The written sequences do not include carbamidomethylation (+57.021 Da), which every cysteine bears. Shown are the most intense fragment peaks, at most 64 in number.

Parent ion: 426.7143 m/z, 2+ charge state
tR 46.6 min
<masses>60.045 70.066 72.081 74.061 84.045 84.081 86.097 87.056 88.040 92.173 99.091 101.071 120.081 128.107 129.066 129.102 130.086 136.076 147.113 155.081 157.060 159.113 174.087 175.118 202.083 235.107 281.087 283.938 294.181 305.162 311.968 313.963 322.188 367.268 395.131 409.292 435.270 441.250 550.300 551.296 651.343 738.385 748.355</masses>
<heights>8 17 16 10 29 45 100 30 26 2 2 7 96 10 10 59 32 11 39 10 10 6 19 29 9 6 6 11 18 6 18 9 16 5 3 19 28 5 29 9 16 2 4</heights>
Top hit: NSTDLFR
Chance of being right: 0.99
Also possible: none
Formula: C36H57N11O13 | Monoisotopic mass: 851.4137 Da | Matched intensity: 50% | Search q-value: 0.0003
Annotated peaks: 175.118 = y1+, 322.188 = y2+, 435.270 = y3+, 550.300 = y4+, 651.343 = y5+, 738.385 = y6+, 202.083 = b2+, 305.162 = y2-NH3+, 87.056 = a1+, 174.087 = a2+, 60.045 = immonium S, 74.061 = immonium T, 86.097 = immonium L/I, 88.040 = immonium D, 120.081 = immonium F

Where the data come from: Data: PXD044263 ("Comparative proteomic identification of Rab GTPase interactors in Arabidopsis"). Sample origin: Arabidopsis thaliana. Conditions of this sample: strain: Col-0; material: roots; treatment: naphthyl acetic acid; dose: 5 µM; time: 3 days after treatment (17 days growth); medium: 0.3x Murashige and Skoog, 1% sucrose, liquid; extract: anti-GFP co-immunoprecipitation of crosslinked microsomes. Proteolysis was carried out with trypsin. Instrument = Q Exactive.